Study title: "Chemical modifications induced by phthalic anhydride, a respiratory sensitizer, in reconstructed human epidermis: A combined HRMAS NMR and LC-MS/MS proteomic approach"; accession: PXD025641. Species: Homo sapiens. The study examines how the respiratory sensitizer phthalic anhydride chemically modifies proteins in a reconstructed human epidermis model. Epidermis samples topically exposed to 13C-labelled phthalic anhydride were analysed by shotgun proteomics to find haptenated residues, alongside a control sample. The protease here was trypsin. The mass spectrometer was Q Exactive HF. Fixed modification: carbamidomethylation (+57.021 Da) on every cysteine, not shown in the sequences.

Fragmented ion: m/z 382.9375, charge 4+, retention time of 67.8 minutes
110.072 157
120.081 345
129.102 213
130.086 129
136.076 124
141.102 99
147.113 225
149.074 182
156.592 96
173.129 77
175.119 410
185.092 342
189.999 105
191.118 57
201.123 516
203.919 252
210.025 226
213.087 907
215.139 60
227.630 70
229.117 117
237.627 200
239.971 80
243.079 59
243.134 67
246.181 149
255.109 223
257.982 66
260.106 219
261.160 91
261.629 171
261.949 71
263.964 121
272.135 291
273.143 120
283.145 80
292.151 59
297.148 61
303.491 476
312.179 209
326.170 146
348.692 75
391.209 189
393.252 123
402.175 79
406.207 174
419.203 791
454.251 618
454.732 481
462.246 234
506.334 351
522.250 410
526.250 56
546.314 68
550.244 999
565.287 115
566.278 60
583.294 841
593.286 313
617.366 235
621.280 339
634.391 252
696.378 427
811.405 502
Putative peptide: DRFMAPDIEAAHR (very strong)
Chemical formula: C65H101N21O20S
Precursor error: -2.8 ppm
Bonds covered: 10 of 12
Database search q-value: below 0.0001
Measured neutral mass: 1527.721 Da
Order not fixed by the main ion series: D1-R2
Fragment annotation: 110.07 [imm H]; 120.08 [imm F]; 156.59 [y2++]; 175.12 [y1+]; 185.09 [int(PD-CO)]; 201.12 [int(DI-CO)]; 213.09 [int(PD)]; 215.14 [int(IE-CO)]; 227.63 [y4++]; 229.12 [int(DI)]; 243.13 [int(IE)]; 255.11 [b2-NH3+]; 272.14 [b2+]; 283.15 [y5-H2O++]; 292.15 [y5++]; 303.49 [y8+++]; 312.18 [y2+]; 326.17 [int(PDI)]; 348.69 [y6++]; 391.21 [a3+]; 402.18 [b3-NH3+]; 406.21 [y7++]; 419.20 [b3+]; 454.25 [y4+]; 454.73 [y8++]; 522.25 [a4+]; 526.25 [int(PDIEA)]; 550.24 [b4+]; 565.29 [y5-H2O+]; 583.29 [y5+]; 593.29 [a5+]; 621.28 [b5+]; 696.38 [y6+]; 811.41 [y7+]